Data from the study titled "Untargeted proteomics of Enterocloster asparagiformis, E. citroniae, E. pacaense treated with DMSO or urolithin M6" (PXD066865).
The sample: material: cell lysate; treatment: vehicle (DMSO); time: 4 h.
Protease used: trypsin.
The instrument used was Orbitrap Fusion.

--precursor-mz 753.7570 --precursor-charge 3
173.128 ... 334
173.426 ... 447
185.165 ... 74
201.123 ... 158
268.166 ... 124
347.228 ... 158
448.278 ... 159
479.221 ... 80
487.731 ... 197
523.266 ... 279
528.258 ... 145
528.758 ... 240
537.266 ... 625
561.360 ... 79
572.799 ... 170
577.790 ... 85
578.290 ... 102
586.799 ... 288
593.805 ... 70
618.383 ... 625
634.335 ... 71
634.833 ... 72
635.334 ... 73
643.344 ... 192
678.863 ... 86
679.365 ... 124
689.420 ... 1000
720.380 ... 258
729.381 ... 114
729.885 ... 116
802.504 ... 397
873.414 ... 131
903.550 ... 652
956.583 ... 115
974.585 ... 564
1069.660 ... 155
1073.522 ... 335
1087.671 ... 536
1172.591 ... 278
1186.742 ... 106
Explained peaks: 689.420 is y7; 903.550 is y9; 537.266 is b10²⁺; 618.383 is y6; 974.585 is y10; 1087.671 is y11; 802.504 is y8; 1073.522 is b10; 173.128 is a2; 586.799 is b11²⁺; 1172.591 is b11; 720.380 is b14-H2O²⁺; 528.758 is b10-NH3²⁺; 487.731 is b9²⁺; 643.344 is b12²⁺; 448.278 is y4; 201.123 is b2; 347.228 is y3; 1069.660 is y11-H2O; 528.258 is b10-H2O²⁺; 679.365 is b13²⁺ iso1; 729.885 is b14²⁺ iso1; 956.583 is y10-H2O; 729.381 is b14²⁺; 1186.742 is y12; 578.290 is b11-NH3²⁺; 678.863 is b13²⁺; 577.790 is b11-H2O²⁺; 479.221 is b9-NH3²⁺; 561.360 is y5; 635.334 is b12-NH3²⁺ iso1; 634.833 is b12-NH3²⁺; 634.335 is b12-H2O²⁺
Best candidate: SLGSNNK(cm)TNVVLATLAGLTSLK (more likely than not, 65%)